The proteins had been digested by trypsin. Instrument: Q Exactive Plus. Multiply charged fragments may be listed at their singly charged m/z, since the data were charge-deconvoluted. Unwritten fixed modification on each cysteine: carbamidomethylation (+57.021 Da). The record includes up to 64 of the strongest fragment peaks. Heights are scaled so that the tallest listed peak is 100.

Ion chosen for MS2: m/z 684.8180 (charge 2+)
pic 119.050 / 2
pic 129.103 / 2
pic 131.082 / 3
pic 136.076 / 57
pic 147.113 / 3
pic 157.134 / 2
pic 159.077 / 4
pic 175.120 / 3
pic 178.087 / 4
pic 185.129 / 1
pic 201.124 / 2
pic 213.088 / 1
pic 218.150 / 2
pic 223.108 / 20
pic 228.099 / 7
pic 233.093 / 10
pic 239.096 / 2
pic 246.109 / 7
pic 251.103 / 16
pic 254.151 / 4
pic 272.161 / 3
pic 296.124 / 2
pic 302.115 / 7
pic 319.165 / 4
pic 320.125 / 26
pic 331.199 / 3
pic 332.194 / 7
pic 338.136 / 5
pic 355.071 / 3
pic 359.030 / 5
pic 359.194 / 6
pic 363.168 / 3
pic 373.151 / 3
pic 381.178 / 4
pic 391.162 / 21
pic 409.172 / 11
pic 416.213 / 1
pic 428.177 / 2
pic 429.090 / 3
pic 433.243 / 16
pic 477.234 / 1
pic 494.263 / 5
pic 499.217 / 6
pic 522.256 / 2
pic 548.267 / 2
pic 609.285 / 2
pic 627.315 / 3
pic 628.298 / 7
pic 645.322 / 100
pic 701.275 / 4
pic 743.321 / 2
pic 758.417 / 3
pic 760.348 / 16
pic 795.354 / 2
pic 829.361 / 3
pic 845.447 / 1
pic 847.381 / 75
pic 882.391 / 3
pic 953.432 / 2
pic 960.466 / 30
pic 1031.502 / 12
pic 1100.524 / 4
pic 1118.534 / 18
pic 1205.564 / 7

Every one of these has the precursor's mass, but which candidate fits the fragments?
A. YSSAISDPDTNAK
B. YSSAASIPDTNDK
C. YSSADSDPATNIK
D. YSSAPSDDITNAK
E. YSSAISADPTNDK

Choice A, YSSAISDPDTNAK. The number of matched b and y ions is 17 for A, 9 for B, 10 for C, 11 for D and 14 for E.

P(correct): 99%
Peak assignments: 129.103 [y1-H2O] | 131.082 [internal-SA-CO] | 136.076 [Imm-Y] | 147.113 [y1] | 157.134 [internal-AI-CO] | 159.077 [internal-SA] | 185.129 [internal-AI] | 201.124 [y2-NH3] | 213.088 [internal-DP] | 218.150 [y2] | 223.108 [a2] | 228.099 [internal-SSA-H2O] | 233.093 [b2-H2O] | 246.109 [internal-SSA] | 251.103 [b2] | 254.151 [internal-SAI-H2O] | 272.161 [internal-SAI] | 320.125 [b3-H2O] | 332.194 [y3] | 338.136 [b3] | 359.194 [internal-SSAI] | 381.178 [a4] | 391.162 [b4-H2O] | 409.172 [b4] | 416.213 [y4-NH3] | 428.177 [internal-PDTN] | 433.243 [y4] | 494.263 [a5] | 499.217 [internal-PDTNA] | 522.256 [b5] | 548.267 [y5] | 609.285 [b6] | 627.315 [y6-H2O] | 628.298 [y6-NH3] | 645.322 [y6] | 743.321 [y7-NH3] | 760.348 [y7] | 847.381 [y8] | 960.466 [y9] | 1031.502 [y10] | 1100.524 [y11-H2O] | 1118.534 [y11] | 1205.564 [y12]